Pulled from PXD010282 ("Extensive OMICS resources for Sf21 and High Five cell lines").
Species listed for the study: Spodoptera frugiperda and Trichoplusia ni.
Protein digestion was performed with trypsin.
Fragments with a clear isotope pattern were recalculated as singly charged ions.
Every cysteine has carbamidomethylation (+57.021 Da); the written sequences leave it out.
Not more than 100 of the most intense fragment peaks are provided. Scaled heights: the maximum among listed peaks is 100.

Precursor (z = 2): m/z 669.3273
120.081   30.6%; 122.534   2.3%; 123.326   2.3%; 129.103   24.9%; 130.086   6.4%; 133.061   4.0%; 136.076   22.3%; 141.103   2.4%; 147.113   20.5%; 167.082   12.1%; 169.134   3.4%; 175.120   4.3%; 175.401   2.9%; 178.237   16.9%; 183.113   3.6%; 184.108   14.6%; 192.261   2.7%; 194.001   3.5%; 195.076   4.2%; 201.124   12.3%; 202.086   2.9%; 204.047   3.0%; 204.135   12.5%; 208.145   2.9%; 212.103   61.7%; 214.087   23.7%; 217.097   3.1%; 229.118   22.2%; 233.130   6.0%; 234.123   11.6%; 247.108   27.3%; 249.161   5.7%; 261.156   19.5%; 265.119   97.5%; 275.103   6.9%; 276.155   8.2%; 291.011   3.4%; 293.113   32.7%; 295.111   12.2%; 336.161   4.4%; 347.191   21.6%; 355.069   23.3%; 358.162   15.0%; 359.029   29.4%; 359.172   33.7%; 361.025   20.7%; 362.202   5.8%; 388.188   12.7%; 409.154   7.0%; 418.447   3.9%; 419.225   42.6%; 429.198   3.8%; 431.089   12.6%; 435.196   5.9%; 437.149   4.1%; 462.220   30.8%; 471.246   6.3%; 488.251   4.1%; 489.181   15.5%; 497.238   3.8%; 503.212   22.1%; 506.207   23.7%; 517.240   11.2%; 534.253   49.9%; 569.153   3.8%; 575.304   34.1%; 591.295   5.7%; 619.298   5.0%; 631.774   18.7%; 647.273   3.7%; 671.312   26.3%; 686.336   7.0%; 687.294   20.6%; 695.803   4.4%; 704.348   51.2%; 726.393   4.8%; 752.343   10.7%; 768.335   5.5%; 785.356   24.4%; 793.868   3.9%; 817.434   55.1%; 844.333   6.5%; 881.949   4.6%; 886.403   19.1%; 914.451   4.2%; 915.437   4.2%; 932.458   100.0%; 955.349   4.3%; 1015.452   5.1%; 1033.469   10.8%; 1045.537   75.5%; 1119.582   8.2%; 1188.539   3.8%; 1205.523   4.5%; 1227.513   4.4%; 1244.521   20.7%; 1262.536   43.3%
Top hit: EYLDLELDAEK
Estimated probability: 99%
Could also be: none close
Mods: none
Elemental formula: C59H92N12O23
Calculated monoisotopic mass: 1336.6398 Da
Error: +0.2 ppm
Intensity explained: 42%
Cleavages seen: 9 of 10
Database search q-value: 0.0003
Source protein: mRNA export factor GLE1 (LOC113505021, A0A7E5WRT8)
Residues whose order the peaks leave open: E1-Y2
Fragment annotation:
mz,ion
932.458,y8
265.119,a2
1045.537,y9
817.434,y7
704.348,y6
575.304,y5
293.113,b2
462.220,y4
129.103,y1-H2O
136.076,Y immonium
503.212,b4-H2O
347.191,y3
147.113,y1
358.162,internal DLE
388.188,b3-H2O
276.155,y2
686.336,y6-H2O
275.103,b2-H2O
130.086,y1-NH3
471.246,internal LDLE
914.451,y8-H2O
915.437,y8-NH3
429.198,internal ELDA